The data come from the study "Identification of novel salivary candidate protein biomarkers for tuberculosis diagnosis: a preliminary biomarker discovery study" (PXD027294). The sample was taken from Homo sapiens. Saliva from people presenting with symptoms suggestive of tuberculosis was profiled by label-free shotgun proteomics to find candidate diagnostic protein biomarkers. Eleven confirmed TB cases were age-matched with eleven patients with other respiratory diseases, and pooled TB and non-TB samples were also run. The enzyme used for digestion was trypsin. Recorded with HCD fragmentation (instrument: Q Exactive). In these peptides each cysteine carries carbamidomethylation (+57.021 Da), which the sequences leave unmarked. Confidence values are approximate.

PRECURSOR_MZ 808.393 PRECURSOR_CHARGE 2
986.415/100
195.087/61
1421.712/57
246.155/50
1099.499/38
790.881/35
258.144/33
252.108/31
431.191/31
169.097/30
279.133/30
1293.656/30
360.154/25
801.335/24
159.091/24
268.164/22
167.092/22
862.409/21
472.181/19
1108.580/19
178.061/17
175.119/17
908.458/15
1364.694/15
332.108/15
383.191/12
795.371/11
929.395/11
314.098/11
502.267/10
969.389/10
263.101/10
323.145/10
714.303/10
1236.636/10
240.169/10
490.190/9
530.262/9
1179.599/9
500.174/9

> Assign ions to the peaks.
175.119 y1, 246.155 y2, 795.371 y6, 908.458 y7, 1108.580 y9, 1236.636 y11, 1293.656 y12, 1364.694 y13, 1421.712 y14, 195.087 b2, 252.108 b3, 323.145 b4, 502.267 y8-H2O^2, 167.092 a2, 159.091 W immonium

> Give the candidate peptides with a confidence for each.
GHGAGGASILTFWDAR
Probability correct: 0.90

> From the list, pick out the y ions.
y1, y2, y6, y7, y9, y11, y12, y13 and y14.

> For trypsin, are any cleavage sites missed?
It has none.

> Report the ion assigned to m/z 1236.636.
m/z 1236.636 is y11: the last 11 residues (GASILTFWDAR), charge 1+.